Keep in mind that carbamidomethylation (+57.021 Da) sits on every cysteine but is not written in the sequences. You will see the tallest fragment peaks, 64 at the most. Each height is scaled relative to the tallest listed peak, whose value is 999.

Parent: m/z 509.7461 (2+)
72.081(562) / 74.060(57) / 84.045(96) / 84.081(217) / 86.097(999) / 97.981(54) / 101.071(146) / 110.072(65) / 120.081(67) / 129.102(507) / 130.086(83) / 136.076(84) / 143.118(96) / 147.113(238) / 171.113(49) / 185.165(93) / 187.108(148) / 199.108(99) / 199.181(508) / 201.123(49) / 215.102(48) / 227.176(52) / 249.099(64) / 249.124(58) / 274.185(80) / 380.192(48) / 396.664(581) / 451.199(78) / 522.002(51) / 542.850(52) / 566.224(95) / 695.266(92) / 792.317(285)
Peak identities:
y1: 147.11
y4: 451.20
y5: 566.22
y6: 695.27
y7: 792.32
y7++: 396.66
b2: 227.18
y1-H2O: 129.10
y1-NH3: 130.09
a2: 199.18
imm. E-H2O: 84.05
imm. K-NH3: 84.08
imm. L/I: 86.10
Sequence: LIPEDSGCK - very high
Mods: only the fixed ones
Chemical formula: C42H71N11O16S
Theoretical neutral mass: 1017.4801 Da
Matched intensity: 66%
Protein match: Protein kinase C-like 2 (pkc-2, P90980)
Location: 202-210
Taxon: Caenorhabditis elegans
Precursor neutral mass: 1017.478 Da
Order taken from the database: S6-C8

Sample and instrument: This sample is of Caenorhabditis elegans origin. The sample: material: whole animals, neuronal proteins labelled by TurboID; genotype: pan-neuronal pkc-1(A160E) gain of function; pan-neuronal TurboID; time: young adult; extract: streptavidin-enriched proteins, total peptides. The digestion used trypsin. Mass spectrometer: Q Exactive HF. Fragmentation method: HCD.